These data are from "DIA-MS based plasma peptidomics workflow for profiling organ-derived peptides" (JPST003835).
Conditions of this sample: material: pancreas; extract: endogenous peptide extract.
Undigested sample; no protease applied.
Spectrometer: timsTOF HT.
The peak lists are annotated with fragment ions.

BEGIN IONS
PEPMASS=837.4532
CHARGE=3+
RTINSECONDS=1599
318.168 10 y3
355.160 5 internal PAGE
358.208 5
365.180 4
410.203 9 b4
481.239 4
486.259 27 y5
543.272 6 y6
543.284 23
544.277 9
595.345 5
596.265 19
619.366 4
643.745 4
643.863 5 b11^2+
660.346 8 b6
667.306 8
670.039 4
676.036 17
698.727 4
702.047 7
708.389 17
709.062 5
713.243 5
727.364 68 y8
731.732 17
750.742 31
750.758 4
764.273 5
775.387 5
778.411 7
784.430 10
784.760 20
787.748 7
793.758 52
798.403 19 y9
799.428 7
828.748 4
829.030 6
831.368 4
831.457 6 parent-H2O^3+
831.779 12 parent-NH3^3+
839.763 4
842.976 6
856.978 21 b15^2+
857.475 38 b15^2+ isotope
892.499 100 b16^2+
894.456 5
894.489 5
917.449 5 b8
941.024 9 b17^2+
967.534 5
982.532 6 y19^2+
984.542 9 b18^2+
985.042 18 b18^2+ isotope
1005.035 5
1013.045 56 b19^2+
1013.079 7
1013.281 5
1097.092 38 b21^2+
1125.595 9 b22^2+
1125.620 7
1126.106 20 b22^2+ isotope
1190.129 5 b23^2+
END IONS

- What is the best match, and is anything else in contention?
  [Gln->pyro-Glu]-QAVQHLEQKKLQQGIAPSGPAGEL (confidence 99%)

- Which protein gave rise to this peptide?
  Nucleobindin-2 (Nucb2, P81117), residues 391 to 414.

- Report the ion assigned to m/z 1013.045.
  The identity of the m/z 1013.045 peak is b19^2+: the first 19 residues (QAVQHLEQKKLQQGIAPSG), charge 2+.

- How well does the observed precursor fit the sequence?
  The calculated m/z comes out at 837.4502, for an error of +3.5 ppm.